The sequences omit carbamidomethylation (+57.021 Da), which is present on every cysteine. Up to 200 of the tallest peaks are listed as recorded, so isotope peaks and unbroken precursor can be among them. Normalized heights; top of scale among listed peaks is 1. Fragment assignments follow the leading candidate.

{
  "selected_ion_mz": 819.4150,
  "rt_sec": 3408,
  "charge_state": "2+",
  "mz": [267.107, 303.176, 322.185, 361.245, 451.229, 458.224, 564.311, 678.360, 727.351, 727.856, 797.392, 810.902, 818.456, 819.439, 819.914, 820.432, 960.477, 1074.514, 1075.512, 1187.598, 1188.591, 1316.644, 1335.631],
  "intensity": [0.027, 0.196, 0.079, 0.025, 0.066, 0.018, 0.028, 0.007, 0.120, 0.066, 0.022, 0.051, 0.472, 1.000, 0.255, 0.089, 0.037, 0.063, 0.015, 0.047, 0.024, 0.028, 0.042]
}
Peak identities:
303.18 → y2
960.48 → y8
1074.51 → y9
1187.60 → y10
1316.64 → y11
727.35 → y12 2+
322.19 → b3
451.23 → b4
564.31 → b5
678.36 → b6
1335.63 → b12
810.90 → parent-NH3 2+
267.11 → internal HE
727.86 → y12 2+ 13C
1075.51 → y9 13C
1188.59 → y10 13C
Candidate: LAHELNGELKDDQR (confidence 90%)
Modified residues: none
Molecular formula: C68H112N22O25
Precursor mass error: -0.9 ppm
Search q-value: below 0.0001
Organism: Pseudomonas putida
Neutral mass: 1636.815 Da

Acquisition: Sample from Pseudomonas putida KT2440. Sample conditions: strain: PaW85 (KT2440 isogenic); material: whole cells; genotype: rluA deletion; medium: M9 glucose + casamino acids; time: mid-log phase. The proteins underwent trypsin digestion. Measurements were performed with LTQ Orbitrap XL as the instrument.